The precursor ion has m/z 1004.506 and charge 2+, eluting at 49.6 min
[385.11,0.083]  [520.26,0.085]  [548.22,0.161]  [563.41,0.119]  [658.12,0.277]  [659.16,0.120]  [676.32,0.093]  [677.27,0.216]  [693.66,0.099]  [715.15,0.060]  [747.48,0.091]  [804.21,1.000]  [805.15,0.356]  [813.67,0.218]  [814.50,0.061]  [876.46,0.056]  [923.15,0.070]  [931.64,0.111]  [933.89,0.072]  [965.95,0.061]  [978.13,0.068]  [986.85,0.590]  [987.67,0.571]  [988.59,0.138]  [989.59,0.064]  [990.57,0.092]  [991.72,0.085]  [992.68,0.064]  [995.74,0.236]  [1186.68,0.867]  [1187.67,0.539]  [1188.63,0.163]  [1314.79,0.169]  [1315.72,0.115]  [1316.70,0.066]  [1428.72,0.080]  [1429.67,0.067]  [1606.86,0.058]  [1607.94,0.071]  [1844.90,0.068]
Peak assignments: y5 = 563.41, y7 +AI = 747.48, y8 +E = 876.46, y9 +N = 990.57, y11 +PV = 1186.68, y12 +K = 1314.79, y12++ = 658.12, y14 +YE = 1606.86, y14++ = 804.21, b4-NH3 = 385.11, b5-NH3 = 548.22, b6-H2O = 676.32, b6-NH3 = 677.27, b13-NH3 = 1428.72, b17-NH3 = 1844.90, b17++ or y17-H2O++ = 931.64, p-H2O++ = 995.74, y11 isotope = 1187.67, y12 isotope = 1315.72, b13-NH3 isotope = 1429.67, y14 isotope = 1607.94
Proposed peptide: QGTDYEKPVNEAITSVEK (good)
PTMs: none
Elemental formula: C86H138N22O33
Theoretical neutral mass: 2006.9797 Da
Intensity explained: 60%
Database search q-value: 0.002
Neutral mass: 2006.997 Da
Termini: one end was not made by the enzyme
Order taken from the database: Q1-D4, Y5-E6, P8-V9, A12-I13, T14-K18

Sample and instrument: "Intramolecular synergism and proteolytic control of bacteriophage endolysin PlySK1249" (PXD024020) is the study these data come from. Species listed for the study: Streptococcus agalactiae FSL S3-026 and Streptococcus dysgalactiae subsp. equisimilis SK1249. The sample was digested using trypsin. The fragment scans are low resolution (about ±0.5 m/z).